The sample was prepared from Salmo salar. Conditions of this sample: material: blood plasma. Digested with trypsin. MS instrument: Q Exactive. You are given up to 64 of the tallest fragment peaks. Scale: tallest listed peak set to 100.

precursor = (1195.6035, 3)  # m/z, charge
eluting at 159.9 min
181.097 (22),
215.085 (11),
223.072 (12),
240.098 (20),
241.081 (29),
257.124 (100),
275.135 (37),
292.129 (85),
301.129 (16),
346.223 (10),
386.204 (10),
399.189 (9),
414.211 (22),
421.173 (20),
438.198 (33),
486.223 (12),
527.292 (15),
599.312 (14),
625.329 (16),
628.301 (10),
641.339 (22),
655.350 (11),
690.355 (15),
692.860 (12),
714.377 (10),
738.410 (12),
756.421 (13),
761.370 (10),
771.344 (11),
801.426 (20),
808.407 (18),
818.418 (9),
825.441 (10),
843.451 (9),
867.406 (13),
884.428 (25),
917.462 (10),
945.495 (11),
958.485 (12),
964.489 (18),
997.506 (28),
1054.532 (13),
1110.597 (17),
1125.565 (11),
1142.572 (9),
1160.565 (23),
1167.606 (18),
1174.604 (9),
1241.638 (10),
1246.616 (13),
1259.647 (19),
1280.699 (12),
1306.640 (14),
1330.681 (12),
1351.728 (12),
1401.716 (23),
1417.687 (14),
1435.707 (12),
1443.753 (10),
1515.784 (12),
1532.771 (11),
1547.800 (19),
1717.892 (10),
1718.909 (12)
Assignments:
257.124 → y2-H2O
275.135 → y2
292.129 → int(YAG)
386.204 → int(ATNV)
414.211 → int(YHI)
421.173 → y3-NH3
438.198 → y3
625.329 → b6-H2O
738.410 → b7-H2O
756.421 → b7
801.426 → y6
808.407 → b16-H2O(2+)
825.441 → b8-H2O
843.451 → b8
958.485 → b9
964.489 → y7
1142.572 → b11-H2O
1241.638 → b12-H2O
1259.647 → b12
1306.640 → y10
1330.681 → b13
1401.716 → b14
1417.687 → y11-NH3
1532.771 → b15
1717.892 → y14
1718.909 → y14 13C
Assignment: EKATNVLSDTTVAAMTYAGILQDQVYHILYQQ [good, 90%]
Monoisotopic mass: 3583.7868 Da; Species: Salmo salar; Residues whose order the peaks leave open: E1-L7, T10-V12, T16-A18, G19-Q22, D23-V25, H27-L29